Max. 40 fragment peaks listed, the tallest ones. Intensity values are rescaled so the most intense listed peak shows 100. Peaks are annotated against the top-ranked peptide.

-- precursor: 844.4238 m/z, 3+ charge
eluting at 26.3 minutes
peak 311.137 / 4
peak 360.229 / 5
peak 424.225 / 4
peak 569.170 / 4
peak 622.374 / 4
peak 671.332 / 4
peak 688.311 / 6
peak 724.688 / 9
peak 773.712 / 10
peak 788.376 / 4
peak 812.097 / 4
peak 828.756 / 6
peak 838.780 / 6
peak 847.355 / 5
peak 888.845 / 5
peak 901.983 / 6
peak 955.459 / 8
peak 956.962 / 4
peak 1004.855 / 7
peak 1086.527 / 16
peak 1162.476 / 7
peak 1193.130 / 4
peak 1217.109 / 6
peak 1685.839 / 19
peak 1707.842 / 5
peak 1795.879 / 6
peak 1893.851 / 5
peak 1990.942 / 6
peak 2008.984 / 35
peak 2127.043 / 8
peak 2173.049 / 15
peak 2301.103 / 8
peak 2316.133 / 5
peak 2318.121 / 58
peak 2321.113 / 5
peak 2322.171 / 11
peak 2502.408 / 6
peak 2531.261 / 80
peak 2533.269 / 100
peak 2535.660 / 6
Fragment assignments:
1707.84  y14
955.46  y16²⁺
2008.98  y17
1086.53  y18²⁺
724.69  y18³⁺
773.71  y19³⁺
360.23  b3
688.31  y6-NH3
2301.10  y19-H2O
2531.26  parent
Top hit: VLFYVDSEKLKQNDFNSVEEK
Confidence: 90%
Chemical formula: C114H175N27O38 | Monoisotopic mass: 2530.2591 Da | Precursor mass error: -3.8 ppm | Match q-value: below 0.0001 | Protein match: Complement component C7 (C7, P10643) | Species: Homo sapiens | Stretches of unproven order: V1-L2, D6-S7, E8-K21

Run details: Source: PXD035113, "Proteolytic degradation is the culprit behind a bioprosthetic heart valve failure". Biological source: Homo sapiens. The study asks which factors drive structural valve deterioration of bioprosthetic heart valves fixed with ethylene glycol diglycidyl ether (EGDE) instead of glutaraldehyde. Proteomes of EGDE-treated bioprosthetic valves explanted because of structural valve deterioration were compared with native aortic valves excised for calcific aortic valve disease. Digestion enzyme: trypsin. Instrument | maXis.